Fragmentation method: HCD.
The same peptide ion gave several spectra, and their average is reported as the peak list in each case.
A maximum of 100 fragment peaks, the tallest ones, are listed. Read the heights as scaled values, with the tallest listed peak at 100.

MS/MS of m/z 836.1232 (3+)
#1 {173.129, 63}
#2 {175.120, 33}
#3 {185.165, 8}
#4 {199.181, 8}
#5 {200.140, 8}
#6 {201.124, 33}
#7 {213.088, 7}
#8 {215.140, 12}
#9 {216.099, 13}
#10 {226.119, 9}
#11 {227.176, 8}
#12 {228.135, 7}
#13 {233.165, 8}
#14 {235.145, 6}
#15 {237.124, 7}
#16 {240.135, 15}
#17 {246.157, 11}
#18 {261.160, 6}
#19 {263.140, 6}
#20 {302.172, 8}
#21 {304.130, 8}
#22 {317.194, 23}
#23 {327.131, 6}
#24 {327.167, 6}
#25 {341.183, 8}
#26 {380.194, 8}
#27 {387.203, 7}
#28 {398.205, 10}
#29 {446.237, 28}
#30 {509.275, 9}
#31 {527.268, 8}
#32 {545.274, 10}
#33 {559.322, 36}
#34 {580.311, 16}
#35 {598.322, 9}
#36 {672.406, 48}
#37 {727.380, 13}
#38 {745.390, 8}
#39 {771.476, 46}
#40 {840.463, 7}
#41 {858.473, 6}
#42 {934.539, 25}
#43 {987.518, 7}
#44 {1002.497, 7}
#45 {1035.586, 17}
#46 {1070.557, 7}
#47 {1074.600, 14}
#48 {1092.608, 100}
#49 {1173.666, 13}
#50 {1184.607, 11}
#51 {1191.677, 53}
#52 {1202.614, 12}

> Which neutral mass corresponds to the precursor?
Neutral mass: 2505.348 Da; formula: (m/z − 1.00728) × 3.

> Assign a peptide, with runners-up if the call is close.
SITGPAAFIETNIVGTYVLLEAAR
Assignment confidence: 99%
Not ruled out: none

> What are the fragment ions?
173.129 = a2 | 175.120 = y1 | 199.181 = int. LL-CO | 200.140 = int. NI-CO | 201.124 = b2 | 215.140 = int. IT | 216.099 = int. TN | 226.119 = int. GPA | 227.176 = int. LL | 228.135 = int. NI | 233.165 = int. FI-CO | 235.145 = int. YV-CO | 240.135 = int. PAA | 246.157 = y2 | 261.160 = int. FI | 263.140 = int. YV | 302.172 = b3 | 317.194 = y3 | 327.167 = int. TGPA | 341.183 = b4-H2O | 387.203 = int. PAAF | 446.237 = y4 | 509.275 = b6-H2O | 559.322 = y5 | 580.311 = b7-H2O | 598.322 = b7 | 672.406 = y6 | 727.380 = b8-H2O | 745.390 = b8 | 771.476 = y7 | 840.463 = b9-H2O | 858.473 = b9 | 934.539 = y8 | 987.518 = b10 | 1035.586 = y9 | 1070.557 = b11-H2O | 1074.600 = y20^2 | 1092.608 = y10 | 1173.666 = y11-H2O | 1184.607 = b12-H2O | 1191.677 = y11 | 1202.614 = b12

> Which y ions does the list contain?
y1, y2, y3, y4, y5, y6, y7, y8, y9, y10, y11 and y20.

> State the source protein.
dTDP-glucose 4,6-dehydratase 1 (rfbB, P37759), residues 89 to 112.

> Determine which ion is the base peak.
m/z 1092.608 represents y10, namely the last 10 residues (GTYVLLEAAR), charge 1+.